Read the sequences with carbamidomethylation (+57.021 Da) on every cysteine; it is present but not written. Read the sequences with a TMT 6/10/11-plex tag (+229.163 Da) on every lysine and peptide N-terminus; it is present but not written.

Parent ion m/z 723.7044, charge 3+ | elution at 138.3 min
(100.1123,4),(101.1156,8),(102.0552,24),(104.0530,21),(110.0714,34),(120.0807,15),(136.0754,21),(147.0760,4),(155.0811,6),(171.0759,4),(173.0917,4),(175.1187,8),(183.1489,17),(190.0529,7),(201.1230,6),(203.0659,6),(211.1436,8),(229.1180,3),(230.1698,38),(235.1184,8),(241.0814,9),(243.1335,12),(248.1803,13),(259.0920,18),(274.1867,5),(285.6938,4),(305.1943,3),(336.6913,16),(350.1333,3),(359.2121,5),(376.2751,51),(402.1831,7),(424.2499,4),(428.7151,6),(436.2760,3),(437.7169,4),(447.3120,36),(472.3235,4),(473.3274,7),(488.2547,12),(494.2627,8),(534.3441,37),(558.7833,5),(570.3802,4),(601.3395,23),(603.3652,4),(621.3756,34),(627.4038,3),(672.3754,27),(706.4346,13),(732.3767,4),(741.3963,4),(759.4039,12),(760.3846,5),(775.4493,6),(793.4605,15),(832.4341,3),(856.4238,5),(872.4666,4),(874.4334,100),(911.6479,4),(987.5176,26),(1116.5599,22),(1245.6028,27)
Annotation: 376.2751: y(1) +K, 447.3120: y(2) +A, 534.3441: y(3) +S, 621.3756: y(4) +S, 793.4605: y(6) +AT, 359.2121: b(1) +E, 488.2547: b(2) +E, 601.3395: b(3) +L, 672.3754: b(4) +A, 759.4039: b(5) +S, 874.4334: b(6) +D, 987.5176: b(7) +L, 1116.5599: b(8) +E, 1245.6028: b(9) +E, 603.3652: y(4)-H2O, 775.4493: y(6)-H2O, 741.3963: b(5)-H2O, 856.4238: b(6)-H2O, 155.0811: internal AT-H2O, 173.0917: internal AT, 201.1230: internal DL-CO, 203.0659: internal SD, 229.1180: internal DL, 241.0814: internal EE-H2O, 243.1335: internal EL, 259.0920: internal EE, 102.0552: imm(E), 104.0530: imm(M), 230.1698: tag ion
Sequence: EELASDLEEMATSSAK
Confidence in the match: 0.99
Mods: only the fixed ones; Calculated monoisotopic mass: 2168.0924 Da; Error: -0.5 ppm; Share of listed intensity explained: 69%; From protein: Nucleolar protein 56 (Nop56, Q9D6Z1); Position in protein: 509-524; Order not fixed by the main ion series: A11-T12

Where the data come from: The sample originates from Mus musculus. The sample: material: primary lung fibroblasts; tmt channels: control, hypoosmotic, hyperosmotic, low temperature, high temperature (duplicates) mixed in one run. Digestion of the proteins employed trypsin. Spectra were acquired by HCD fragmentation; the instrument was Q Exactive.